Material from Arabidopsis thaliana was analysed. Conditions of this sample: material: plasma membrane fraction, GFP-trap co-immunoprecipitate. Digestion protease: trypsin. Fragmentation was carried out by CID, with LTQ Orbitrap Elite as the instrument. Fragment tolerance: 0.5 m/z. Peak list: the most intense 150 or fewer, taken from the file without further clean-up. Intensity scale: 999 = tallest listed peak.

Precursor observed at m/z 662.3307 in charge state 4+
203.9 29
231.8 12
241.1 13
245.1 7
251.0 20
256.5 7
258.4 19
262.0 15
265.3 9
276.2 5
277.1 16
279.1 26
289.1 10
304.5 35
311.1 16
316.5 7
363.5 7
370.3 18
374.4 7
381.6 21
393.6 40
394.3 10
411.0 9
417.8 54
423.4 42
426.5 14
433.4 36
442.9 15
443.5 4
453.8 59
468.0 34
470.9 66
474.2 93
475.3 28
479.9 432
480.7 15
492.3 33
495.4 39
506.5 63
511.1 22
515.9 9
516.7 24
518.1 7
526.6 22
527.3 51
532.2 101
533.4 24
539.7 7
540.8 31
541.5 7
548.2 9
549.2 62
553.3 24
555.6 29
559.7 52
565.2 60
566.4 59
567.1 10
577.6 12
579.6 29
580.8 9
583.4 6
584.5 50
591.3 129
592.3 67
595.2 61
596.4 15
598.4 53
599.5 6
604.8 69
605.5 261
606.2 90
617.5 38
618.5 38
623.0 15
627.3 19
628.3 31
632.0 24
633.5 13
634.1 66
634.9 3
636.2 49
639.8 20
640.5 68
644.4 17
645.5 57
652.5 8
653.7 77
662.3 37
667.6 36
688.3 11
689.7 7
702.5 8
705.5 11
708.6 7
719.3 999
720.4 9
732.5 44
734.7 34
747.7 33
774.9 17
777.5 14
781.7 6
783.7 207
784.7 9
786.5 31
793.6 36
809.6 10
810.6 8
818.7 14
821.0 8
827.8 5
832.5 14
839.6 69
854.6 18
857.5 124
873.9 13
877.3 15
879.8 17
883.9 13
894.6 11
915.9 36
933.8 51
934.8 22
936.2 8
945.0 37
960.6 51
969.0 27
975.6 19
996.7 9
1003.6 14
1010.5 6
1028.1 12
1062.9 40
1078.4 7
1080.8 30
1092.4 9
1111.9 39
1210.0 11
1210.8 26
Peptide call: IGIAHSPAWFEPQ(deam)DLEHVGGSIER
Reliability: probable
Modifications: deamidation on Q13 | Chemical formula: C119H176N32O37 | Precursor error: +2.4 ppm | Explained intensity: 39% | Cleavages seen: 5 of 23 | Residues the ladder does not order: I1-W9, P12-Q13, D14-V18, G19-R24
Explained peaks:
- y6, 618.5
- y11²⁺, 606.2
- y13³⁺, 479.9
- y14²⁺, 783.7
- y15²⁺, 857.5
- b11²⁺, 605.5
- b5-H2O or y13-H2O³⁺, 474.2
- y13²⁺ or y19³⁺, 719.3